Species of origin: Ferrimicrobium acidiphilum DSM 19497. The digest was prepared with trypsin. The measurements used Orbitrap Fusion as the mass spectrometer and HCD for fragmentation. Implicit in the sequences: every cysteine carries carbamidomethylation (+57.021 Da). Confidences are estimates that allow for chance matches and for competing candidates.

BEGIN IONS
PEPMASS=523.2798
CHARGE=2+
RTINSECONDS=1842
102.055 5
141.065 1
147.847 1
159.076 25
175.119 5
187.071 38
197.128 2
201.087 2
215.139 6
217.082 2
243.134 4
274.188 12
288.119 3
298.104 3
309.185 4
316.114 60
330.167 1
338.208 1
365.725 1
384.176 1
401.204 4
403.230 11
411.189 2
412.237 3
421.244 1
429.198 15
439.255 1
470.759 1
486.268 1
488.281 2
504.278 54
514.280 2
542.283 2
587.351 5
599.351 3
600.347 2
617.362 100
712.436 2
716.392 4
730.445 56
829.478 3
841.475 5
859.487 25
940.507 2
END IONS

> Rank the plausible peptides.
{"DAEILTEVR": "99%"}

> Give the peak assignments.
y1 at 175.119; y2 at 274.188; y3 at 403.230; y4 at 504.278; y5 at 617.362; y5^2 at 309.185; y6 at 730.445; y6^2 at 365.725; y7 at 859.487; b2 at 187.071; b3 at 316.114; b4 at 429.198; b5 at 542.283; y4-18 at 486.268; y5-18 at 599.351; y6-18 at 712.436; y7-18 at 841.475; y7-18^2 at 421.244; b3-18 at 298.104; b4-18 at 411.189; a2 at 159.076; a3 at 288.119; a4 at 401.204; precursor-18^2 at 514.280; int. LT-18 at 197.128; int. AE at 201.087; int. LT at 215.139; int. EI at 243.134; int. TEV at 330.167; imm E at 102.055